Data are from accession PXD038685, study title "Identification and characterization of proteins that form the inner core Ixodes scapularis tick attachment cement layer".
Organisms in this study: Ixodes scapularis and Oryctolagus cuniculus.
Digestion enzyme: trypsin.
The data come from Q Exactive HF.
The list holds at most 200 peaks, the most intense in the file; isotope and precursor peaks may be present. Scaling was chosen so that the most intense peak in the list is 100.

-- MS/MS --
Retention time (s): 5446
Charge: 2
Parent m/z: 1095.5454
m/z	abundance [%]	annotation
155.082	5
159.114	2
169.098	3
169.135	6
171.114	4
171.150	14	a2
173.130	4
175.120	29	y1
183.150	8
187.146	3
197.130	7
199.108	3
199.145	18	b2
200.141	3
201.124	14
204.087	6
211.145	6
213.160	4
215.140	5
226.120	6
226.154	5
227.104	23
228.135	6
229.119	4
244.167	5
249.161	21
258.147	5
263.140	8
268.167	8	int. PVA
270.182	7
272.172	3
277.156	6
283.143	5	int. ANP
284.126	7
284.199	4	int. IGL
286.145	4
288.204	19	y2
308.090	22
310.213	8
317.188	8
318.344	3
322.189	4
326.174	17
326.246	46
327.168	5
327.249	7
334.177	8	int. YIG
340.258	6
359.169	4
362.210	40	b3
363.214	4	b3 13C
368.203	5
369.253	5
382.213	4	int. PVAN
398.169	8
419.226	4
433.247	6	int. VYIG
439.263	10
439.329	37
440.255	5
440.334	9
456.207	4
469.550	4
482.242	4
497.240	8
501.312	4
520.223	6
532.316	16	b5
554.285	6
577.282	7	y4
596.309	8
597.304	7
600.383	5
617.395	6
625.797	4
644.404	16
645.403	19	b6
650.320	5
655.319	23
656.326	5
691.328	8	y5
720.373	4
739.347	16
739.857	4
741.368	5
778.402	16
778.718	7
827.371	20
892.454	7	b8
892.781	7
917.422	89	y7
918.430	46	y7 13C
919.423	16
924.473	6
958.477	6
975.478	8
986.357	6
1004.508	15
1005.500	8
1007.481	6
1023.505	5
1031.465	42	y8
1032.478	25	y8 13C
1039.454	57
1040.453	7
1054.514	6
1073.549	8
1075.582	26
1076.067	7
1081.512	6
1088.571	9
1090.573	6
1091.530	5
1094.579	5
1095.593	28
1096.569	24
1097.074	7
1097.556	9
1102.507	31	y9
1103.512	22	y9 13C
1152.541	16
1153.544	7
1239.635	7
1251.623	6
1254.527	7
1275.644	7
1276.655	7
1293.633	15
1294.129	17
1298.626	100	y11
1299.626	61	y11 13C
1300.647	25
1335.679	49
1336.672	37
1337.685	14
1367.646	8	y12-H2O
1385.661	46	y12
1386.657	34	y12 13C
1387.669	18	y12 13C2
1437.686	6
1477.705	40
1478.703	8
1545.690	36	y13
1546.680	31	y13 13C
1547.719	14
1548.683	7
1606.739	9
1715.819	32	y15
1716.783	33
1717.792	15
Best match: VVYIGLC[+57.0215]SPVANPENC[+57.0215]EIR 0.99
Mass error: +7.0 ppm
Backbone bonds with an ion: 14 of 18
Source protein: Secreted protein, putative (8051778, B7PLB9)
Residues: 67-85
Organism: Ixodes scapularis
Observed mass: 2189.076 Da